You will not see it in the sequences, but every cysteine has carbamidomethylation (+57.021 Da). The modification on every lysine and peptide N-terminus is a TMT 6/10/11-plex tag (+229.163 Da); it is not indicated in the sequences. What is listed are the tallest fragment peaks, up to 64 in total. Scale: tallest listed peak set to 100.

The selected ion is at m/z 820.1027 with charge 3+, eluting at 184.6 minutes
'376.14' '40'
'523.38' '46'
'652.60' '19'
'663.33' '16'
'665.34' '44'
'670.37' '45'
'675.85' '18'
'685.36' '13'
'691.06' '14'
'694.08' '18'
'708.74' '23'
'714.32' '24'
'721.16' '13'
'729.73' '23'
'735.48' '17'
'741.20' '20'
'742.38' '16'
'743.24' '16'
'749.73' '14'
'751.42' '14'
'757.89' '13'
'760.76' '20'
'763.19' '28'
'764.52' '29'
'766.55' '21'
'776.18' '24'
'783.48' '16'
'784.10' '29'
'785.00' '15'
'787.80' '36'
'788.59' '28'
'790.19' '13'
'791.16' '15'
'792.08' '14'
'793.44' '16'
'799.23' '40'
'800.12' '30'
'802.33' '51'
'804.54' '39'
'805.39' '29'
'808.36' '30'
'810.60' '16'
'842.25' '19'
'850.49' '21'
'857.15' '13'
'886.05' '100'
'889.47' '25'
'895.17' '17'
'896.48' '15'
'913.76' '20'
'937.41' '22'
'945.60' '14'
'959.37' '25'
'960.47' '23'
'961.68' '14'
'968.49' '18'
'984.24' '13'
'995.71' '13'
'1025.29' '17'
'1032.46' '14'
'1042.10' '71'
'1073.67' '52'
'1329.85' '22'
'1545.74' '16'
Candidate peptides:
1. FLVQAEGVQQSEATAM[Oxidation]FK [99%]
Molecular formula: C104[13C]8H178N24[15N]2O33S | Precursor mass error: -4.7 ppm | Explained intensity: 34% | Bonds covered: 9 of 17 | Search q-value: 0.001 | Protein: Apolipoprotein B-100 (Apob, Q7TMA5) | Protein positions: 1023-1040 | Protein's organism: Rattus norvegicus
Peak labels: {"y1": 376.14, "y2": 523.38, "y3": 670.37, "y4": 741.20, "y5": 842.25, "y6": 913.76, "y11++": 743.24, "b8": 1073.67, "b10": 1329.85, "b10++": 665.34, "b12": 1545.74, "b15++": 895.17, "b16++": 968.49, "y6-NH3": 896.48, "b12-H2O++": 764.52, "b14-H2O++": 850.49, "b15-H2O++": 886.05}

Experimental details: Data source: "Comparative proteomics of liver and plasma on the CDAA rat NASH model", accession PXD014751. Species of origin: Rattus norvegicus. Experimental condition: strain: Han Wistar (RjHan:WI); time: 12 weeks on diet; diet: CDAA and CSAA animals mixed in one TMT plex. Protein digestion was performed with trypsin. The measurements used Orbitrap Fusion Lumos as the mass spectrometer and CID for fragmentation. Expect fragment mass errors of up to 0.5 m/z.